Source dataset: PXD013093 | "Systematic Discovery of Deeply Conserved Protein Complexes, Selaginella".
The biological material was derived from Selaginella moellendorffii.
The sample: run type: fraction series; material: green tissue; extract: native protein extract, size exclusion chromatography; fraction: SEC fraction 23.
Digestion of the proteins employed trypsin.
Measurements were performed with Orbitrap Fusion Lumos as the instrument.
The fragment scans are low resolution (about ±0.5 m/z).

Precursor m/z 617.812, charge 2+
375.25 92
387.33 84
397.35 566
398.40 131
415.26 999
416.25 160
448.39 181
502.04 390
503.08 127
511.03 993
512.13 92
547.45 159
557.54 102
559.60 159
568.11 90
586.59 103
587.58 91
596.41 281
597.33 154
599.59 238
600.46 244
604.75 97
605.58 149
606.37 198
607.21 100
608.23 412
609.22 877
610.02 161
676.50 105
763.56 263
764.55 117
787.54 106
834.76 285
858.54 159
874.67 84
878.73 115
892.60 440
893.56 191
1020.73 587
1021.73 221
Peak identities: 448.39 y(4), 547.45 y(5) +V, 676.50 y(6) +E, 763.56 y(7) +S, 892.60 y(8) +E, 1020.73 y(9) +Q, 511.03 y(9)^2, 787.54 b(7), 502.04 y(9)-H2O^2, 609.22 precursor-H2O^2, 764.55 y(7) isotope, 893.56 y(8) isotope, 1021.73 y(9) isotope
Possible sequences:
1. TLQESEVSDVK: 0.99
Chemical formula: C51H87N13O22; Calculated monoisotopic mass: 1233.6089 Da; Share of listed intensity explained: 46%; Specificity: one end was not made by the enzyme; Residues whose order the peaks leave open: T1-L2, S8-K11